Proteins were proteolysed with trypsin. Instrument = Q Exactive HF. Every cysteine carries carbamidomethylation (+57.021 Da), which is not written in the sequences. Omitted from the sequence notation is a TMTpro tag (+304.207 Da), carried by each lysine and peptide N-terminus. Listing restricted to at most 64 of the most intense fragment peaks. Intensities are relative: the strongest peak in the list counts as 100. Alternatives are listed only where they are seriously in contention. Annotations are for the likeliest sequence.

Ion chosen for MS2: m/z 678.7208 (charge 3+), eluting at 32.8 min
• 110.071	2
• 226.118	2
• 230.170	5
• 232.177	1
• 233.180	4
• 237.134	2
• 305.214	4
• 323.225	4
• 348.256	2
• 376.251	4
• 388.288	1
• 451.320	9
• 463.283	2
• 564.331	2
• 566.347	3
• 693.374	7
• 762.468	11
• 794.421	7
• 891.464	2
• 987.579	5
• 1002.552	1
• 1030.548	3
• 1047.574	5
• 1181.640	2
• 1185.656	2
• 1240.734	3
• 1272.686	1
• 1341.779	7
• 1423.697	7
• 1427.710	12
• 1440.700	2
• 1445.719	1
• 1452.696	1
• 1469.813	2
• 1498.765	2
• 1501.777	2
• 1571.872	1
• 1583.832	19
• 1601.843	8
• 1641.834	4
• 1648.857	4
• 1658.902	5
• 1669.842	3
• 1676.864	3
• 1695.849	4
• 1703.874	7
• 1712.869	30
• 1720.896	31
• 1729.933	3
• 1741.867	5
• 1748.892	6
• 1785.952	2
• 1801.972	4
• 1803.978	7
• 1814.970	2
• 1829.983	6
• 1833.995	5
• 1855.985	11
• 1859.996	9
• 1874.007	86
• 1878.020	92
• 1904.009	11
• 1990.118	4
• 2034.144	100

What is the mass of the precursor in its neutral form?
2033.141 Da = 3 × (m/z − 1.00728).

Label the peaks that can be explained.
451.320 y1 +K
566.347 y2 +D
762.468 y4 +PV
987.579 y6 +PQ
1240.734 y8 +PR
1341.779 y9 +T
1571.872 y11 +TE
1658.902 y12 +S
376.251 b1 +A
463.283 b2 +S
564.331 b3 +T
693.374 b4 +E
794.421 b5 +T
1047.574 b7 +PR
1272.686 b9 +PQ
1583.832 b12 +PVD
1030.548 b7-NH3
348.256 a1
2034.144 precursor
305.214 whole tag

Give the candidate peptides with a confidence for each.
1. ASTETPRPQPVDK 0.99

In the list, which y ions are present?
y1, y2, y4, y6, y8, y9, y11 and y12.

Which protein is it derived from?
Ring finger protein 214 (Rnf214, D4A3V4), residues 542 to 554; it is shared, with other genes numbering 1.

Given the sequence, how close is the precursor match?
The mass error is +0.2 ppm, as the calculated m/z is 678.7207.

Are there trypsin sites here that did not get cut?
The peptide contains none.